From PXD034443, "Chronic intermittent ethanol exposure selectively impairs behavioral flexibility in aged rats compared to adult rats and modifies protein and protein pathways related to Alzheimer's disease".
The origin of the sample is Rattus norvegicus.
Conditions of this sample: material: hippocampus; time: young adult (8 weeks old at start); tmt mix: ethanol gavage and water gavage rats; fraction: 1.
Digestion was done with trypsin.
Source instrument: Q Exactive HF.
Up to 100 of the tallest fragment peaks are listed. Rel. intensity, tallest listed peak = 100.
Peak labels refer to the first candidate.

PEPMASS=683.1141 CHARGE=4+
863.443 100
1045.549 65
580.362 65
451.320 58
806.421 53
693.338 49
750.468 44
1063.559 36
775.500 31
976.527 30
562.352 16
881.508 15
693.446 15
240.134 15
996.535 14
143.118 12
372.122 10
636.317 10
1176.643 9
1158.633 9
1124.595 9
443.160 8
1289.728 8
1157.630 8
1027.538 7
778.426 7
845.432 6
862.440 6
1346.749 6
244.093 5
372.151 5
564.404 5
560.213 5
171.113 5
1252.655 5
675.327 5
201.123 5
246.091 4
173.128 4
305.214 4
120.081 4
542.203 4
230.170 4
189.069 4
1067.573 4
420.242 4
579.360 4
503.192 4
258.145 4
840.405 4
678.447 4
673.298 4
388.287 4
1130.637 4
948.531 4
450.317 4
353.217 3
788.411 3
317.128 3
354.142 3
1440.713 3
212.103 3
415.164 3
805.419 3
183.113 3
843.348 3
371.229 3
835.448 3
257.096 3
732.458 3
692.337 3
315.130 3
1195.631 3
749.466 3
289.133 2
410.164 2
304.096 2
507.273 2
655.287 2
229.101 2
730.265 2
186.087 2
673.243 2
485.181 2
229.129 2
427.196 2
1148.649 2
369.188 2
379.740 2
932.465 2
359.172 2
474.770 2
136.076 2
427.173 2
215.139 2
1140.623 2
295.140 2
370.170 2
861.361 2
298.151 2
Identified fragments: 451.32 [y1 +K(tmtpro)], 580.36 [y2 +E], 693.45 [y3 +L], 750.47 [y4 +G], 881.51 [y5 +M], 996.54 [y6 +D], 1067.57 [y7 +A], 1124.60 [y8 +G], 1195.63 [y9 +A], 1252.66 [y10 +G], 1440.71 [y12 +GM], 420.24 [b1 +(tmtpro)-D], 507.27 [b2 +S], 636.32 [b3 +E], 693.34 [b4 +G], 806.42 [b5 +L], 863.44 [b6 +G], 976.53 [b7 +I], 1063.56 [b8 +S], 1176.64 [b9 +I], 1289.73 [b10 +I], 1346.75 [b11 +G], 562.35 [y2-H2O], 732.46 [y4-H2O], 675.33 [b4-H2O], 788.41 [b5-H2O], 845.43 [b6-H2O], 1045.55 [b8-H2O], 1158.63 [b9-H2O], 778.43 [a5], 835.45 [a6], 948.53 [a7], 1148.65 [a9], 143.12 [int(GL-CO)], 171.11 [int(GL)], 173.13 [int(IS-CO)], 183.11 [int(IS-H2O)], 186.09 [int(GAG)], 189.07 [int(GM)], 201.12 [int(IS)], 240.13 [int(GIS-H2O)], 244.09 [int(GAD)], 246.09 [int(GMG)], 258.15 [int(GIS)], 304.10 [int(DMG)], 315.13 [int(AGAD)], 317.13 [int(GMGA)], 359.17 [int(IGMG)], 371.23 [int(LGIS)], 305.21 [tag ion]
Best match: (tmtpro)-DSEGLGISIIGMGAGADMGLEK(tmtpro)
Confidence: 99%
Modified residues: a TMTpro tag on the N-terminus and a TMTpro tag on K22; Elemental formula: C104[13C]14H199N25[15N]4O39S2; Monoisotopic mass: 2728.4272 Da; From protein: Neurabin-2 (Ppp1r9b, O35274); Location: 502-523; Organism: Rattus norvegicus; Observed mass: 2728.427 Da; Order taken from the database: none